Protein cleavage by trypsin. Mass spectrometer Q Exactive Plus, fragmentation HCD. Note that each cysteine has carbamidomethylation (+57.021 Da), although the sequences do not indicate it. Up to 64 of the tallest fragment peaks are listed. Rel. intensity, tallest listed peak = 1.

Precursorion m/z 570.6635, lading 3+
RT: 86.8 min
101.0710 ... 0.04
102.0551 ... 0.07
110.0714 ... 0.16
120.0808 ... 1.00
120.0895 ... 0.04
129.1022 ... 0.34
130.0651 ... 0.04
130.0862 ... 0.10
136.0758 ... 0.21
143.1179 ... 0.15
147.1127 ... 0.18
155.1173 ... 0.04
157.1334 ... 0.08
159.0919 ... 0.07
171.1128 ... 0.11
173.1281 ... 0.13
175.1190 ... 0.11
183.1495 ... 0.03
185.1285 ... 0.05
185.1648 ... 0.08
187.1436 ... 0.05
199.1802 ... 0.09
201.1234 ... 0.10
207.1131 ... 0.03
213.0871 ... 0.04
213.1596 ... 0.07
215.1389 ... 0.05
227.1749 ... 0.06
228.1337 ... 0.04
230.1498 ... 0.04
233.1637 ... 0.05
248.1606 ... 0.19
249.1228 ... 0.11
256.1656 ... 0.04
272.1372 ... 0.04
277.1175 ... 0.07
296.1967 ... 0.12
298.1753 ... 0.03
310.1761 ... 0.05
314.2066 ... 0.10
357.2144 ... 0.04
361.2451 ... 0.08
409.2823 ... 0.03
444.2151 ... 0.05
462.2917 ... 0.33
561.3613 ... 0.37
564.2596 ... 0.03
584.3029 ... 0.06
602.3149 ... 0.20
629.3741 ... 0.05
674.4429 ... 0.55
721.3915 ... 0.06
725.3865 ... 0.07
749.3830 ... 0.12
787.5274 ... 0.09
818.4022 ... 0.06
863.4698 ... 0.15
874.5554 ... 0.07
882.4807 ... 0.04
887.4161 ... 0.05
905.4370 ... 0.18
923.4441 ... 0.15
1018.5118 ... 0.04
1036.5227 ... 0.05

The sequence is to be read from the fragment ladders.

Converting the precursor at m/z 570.6635 (3+) to neutral mass gives 1708.969 Da.

From a start of water plus a proton (19.018), the y ions read from the C-terminal end:
y1 147.1127: +128.0949 = K
y2 248.1606: +101.0479 = T
y3 361.2451: +113.0845 = L/I
y4 462.2917: +101.0466 = T
y5 561.3613: +99.0696 = V
y6 674.4429: +113.0816 = L/I
y7 787.5274: +113.0845 = L/I
y8 874.5554: +87.0280 = S
Delta (MH+ - last y): 835.42 = residues left unassigned

b ladder (N-terminus first), start = proton (1.007):
b 357.2144: +356.2071 = residues left unassigned
b 602.3149: +245.1005 = maybe M + N; order not shown
b 749.3830: +147.0681 = F
b 923.4441: +174.0611 = possibly S + S
b 1036.5227: +113.0786 = L/I

The complement of y 874.5554 lies 87.04 from b 749.3830: S

Putting the steps together: (356.2071 Da)(245.1005 Da)FSSLLVTLTK. This is not a full sequence. L stands for leucine or isoleucine, which have the same mass.

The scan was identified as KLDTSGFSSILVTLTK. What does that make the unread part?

- KLD: calculated 356.206, observed 356.2071
- TSG: calculated 245.101, observed 245.1005
Calculated mass 1708.961 Da; observed 1708.969 Da.

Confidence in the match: 0.99
Assigned peaks: 120.0808 is immonium F, 129.1022 is y1-H2O, 130.0862 is y1-NH3, 147.1127 is y1, 173.1281 is internal-SI-CO, 185.1648 is internal-LV-CO, 187.1436 is internal-TL-CO, 199.1802 is internal-IL-CO, 201.1234 is internal-SI, 213.1596 is internal-LV, 215.1389 is internal-TL, 227.1749 is internal-IL, 230.1498 is y2-H2O, 248.1606 is y2, 296.1967 is internal-SIL-H2O, 314.2066 is internal-SIL, 357.2144 is b3, 361.2451 is y3, 462.2917 is y4, 561.3613 is y5, 584.3029 is b6-H2O, 602.3149 is b6, 674.4429 is y6, 721.3915 is a7, 749.3830 is b7, 787.5274 is y7, 818.4022 is b8-H2O, 874.5554 is y8, 905.4370 is b9-H2O, 923.4441 is b9, 1018.5118 is b10-H2O, 1036.5227 is b10